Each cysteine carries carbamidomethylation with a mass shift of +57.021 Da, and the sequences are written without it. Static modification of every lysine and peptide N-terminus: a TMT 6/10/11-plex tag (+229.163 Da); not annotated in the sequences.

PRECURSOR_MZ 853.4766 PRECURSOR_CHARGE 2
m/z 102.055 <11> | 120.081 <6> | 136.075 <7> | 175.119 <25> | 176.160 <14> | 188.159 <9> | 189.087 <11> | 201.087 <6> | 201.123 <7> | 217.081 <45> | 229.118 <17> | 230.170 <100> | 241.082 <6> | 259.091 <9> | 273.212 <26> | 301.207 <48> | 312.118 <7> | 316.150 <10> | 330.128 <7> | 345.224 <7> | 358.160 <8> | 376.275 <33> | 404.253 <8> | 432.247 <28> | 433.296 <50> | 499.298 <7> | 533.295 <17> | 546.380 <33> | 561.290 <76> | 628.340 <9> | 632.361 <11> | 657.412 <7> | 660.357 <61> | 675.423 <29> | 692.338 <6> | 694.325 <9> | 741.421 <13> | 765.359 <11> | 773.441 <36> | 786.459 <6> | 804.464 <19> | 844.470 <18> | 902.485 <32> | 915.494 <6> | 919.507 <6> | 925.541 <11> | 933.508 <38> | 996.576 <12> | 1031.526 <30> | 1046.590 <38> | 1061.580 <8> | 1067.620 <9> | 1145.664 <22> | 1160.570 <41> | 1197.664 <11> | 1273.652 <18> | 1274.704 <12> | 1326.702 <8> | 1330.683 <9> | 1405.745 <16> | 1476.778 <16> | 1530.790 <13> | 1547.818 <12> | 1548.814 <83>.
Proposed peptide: AMEVIEEELGK
Conf.: confident, 99%
Mods: only the fixed ones
Chemical formula: C69[13C]8H130N14[15N]2O24S
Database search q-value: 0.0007
Source protein: endopeptidase La (NEMVEDRAFT_v1g136650, A7SXE9)
Protein positions: 317-327
Organism: Nematostella vectensis
Precursor neutral mass: 1704.939 Da
Residues the ladder does not order: none
What each peak is:
* 376.275 = y1+
* 433.296 = y2+
* 546.380 = y3+
* 675.423 = y4+
* 804.464 = y5+
* 933.508 = y6+
* 1046.590 = y7+
* 1145.664 = y8+
* 1274.704 = y9+
* 1405.745 = y10+
* 301.207 = b1+
* 432.247 = b2+
* 561.290 = b3+
* 660.357 = b4+
* 773.441 = b5+
* 902.485 = b6+
* 1031.526 = b7+
* 1160.570 = b8+
* 1273.652 = b9+
* 1330.683 = b10+
* 657.412 = y4-H2O+
* 786.459 = y5-H2O+
* 915.494 = y6-H2O+
* 273.212 = a1+
* 404.253 = a2+
* 533.295 = a3+
* 632.361 = a4+
* 844.470 = p-H2O++
* 201.123 = int(EV-CO)
* 229.118 = int(EV)
* 241.082 = int(EE-H2O)
* 259.091 = int(EE)
* 102.055 = imm(E)
* 230.170 = tag ion

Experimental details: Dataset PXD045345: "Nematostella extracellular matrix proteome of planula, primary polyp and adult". Organism: Nematostella vectensis. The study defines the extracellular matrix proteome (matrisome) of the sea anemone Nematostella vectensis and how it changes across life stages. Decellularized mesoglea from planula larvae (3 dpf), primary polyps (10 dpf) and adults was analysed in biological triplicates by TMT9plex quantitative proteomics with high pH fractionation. Conditions of this sample: material: decellularized mesoglea (extracellular matrix). The digest was prepared with trypsin. Instrument for these spectra: Q Exactive.